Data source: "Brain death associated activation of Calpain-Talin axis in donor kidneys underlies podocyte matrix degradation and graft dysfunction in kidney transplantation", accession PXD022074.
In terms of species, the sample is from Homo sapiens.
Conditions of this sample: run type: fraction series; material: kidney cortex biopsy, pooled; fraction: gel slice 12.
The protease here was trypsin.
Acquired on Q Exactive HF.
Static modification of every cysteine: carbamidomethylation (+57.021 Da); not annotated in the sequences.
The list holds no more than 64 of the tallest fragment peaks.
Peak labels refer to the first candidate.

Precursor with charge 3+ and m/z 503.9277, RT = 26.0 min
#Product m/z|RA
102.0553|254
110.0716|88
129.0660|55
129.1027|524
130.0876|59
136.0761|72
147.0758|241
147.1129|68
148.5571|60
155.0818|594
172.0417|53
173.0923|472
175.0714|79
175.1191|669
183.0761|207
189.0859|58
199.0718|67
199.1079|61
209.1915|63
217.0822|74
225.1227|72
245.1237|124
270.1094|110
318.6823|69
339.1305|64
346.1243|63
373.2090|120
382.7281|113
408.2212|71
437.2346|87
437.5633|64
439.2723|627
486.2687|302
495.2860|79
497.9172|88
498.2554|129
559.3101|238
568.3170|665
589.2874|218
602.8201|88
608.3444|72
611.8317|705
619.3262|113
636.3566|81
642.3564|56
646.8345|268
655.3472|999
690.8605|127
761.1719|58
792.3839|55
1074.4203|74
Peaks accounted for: 175.1191 [y1], 636.3566 [y5], 318.6823 [y5++], 382.7281 [y6++], 439.2723 [y7++], 568.3170 [y9++], 611.8317 [y10++], 408.2212 [y10+++], 655.3472 [y11++], 437.2346 [y11+++], 690.8605 [y12++], 619.3262 [y5-NH3], 559.3101 [y9-H2O++], 602.8201 [y10-H2O++], 646.8345 [y11-NH3++], 183.0761 [b2-H2O], 270.1094 [b3-H2O], 102.0553 [a1], 173.0923 [a2], 498.2554 [p-NH3+++], 147.0758 [internal SS-CO], 175.0714 [internal SS], 189.0859 [internal SE-CO], 199.0718 [internal SE-H2O], 217.0822 [internal SE], 346.1243 [internal SEE], 136.0761 [Y immonium]
Peptide matches:
1. EASSEELKAAYRR, 99%
Modifications: none | Molecular formula: C63H104N20O23 | Theoretical neutral mass: 1508.7583 Da | Precursor mass error: +2.0 ppm | Bond coverage: 8 of 12 | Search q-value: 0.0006 | Source protein: DnaJ homolog subfamily C member 11 (DNAJC11, Q9NVH1)